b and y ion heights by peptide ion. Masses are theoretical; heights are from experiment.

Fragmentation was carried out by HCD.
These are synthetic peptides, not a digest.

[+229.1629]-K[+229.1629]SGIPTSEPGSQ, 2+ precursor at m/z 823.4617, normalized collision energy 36
[147.0764, 1200] = y1;[234.1084, 1899] = y2;[291.1299, 800] = y3;[388.1827, 10000] = y4;[517.2253, 200] = y5;[521.8367, 1200] = b6++;[565.3527, 1700] = b7++;[587.4281, 1100] = b1;[629.8740, 6201] = b8++;[674.4601, 500] = b2
[678.4004, 1200] = b9++;[706.9111, 1400] = b10++;[731.4816, 1700] = b3;[750.4271, 1000] = b11++;[802.3577, 700] = y8;[844.5657, 5498] = b4;[1042.6661, 700] = b6;[1129.6981, 900] = b7;[1258.7407, 3899] = b8

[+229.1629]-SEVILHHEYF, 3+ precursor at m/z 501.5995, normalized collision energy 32
[166.0863, 5557] = y1;[329.1496, 833] = y2;[446.2448, 5137] = b2;[454.7738, 1805] = b6++;[523.3032, 4028] = b7++;[545.3132, 8335] = b3;[587.8245, 10000] = b8++;[595.2511, 1250] = y4;[658.3973, 5278] = b4;[669.3562, 1805] = b9++
[732.3100, 1111] = y5;[771.4814, 5137] = b5;[845.3940, 1111] = y6;[908.5403, 5000] = b6;[958.4781, 278] = y7

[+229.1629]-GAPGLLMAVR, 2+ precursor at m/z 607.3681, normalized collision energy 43
[175.1190, 7900] = y1;[274.1874, 800] = y2;[287.1917, 4700] = b1;[345.2245, 800] = y3;[358.2288, 4800] = b2;[476.2650, 800] = y4;[512.3030, 4600] = b4;[589.3490, 900] = y5;[625.3871, 10000] = b5;[702.4331, 300] = y6
[738.4711, 7402] = b6;[759.4545, 800] = y7;[856.5073, 3899] = y8;[869.5116, 2500] = b7;[927.5444, 700] = y9;[940.5488, 1000] = b8

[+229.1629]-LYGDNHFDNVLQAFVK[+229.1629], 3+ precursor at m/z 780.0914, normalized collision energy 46
[343.2543, 3201] = b1;[376.2757, 5801] = y1;[465.2375, 2900] = b6++;[475.3441, 2800] = y2;[506.3176, 1500] = b2;[538.7718, 600] = b7++;[563.3391, 900] = b3;[596.2852, 3301] = b8++;[622.4125, 2000] = y3;[653.3067, 1100] = b9++
[678.3660, 7998] = b4;[693.4497, 1700] = y4;[702.8409, 200] = b10++;[792.4089, 10000] = b5;[821.5082, 600] = y5;[929.4678, 700] = b6;[934.5923, 400] = y6

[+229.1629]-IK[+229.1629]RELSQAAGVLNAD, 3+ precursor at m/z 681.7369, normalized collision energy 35
[134.0448, 500] = y1;[205.0819, 800] = y2;[319.1248, 300] = y3;[343.2543, 100] = b1;[493.3316, 200] = b4++;[657.4189, 600] = b7++;[692.9374, 1100] = b8++;[728.4560, 1500] = b9++;[756.9667, 10000] = b10++;[806.5010, 5801] = b11++
[863.0430, 1600] = b12++;[920.0645, 1300] = b13++

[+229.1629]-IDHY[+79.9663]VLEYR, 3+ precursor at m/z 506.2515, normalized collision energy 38
[175.1190, 2400] = y1;[298.1737, 7002] = b3++;[338.1823, 5698] = y2;[343.2543, 1801] = b1;[419.6885, 7900] = b4++;[458.2812, 10000] = b2;[467.2249, 2100] = y3;[469.2227, 2100] = b5++;[525.7648, 500] = b6++;[530.2366, 600] = y7++
[580.3090, 5098] = y4;[587.7501, 200] = y8++;[590.2861, 400] = b7++;[595.3401, 5698] = b3;[679.3774, 4399] = y5;[838.3698, 400] = b4;[922.4070, 2100] = y6;[937.4382, 200] = b5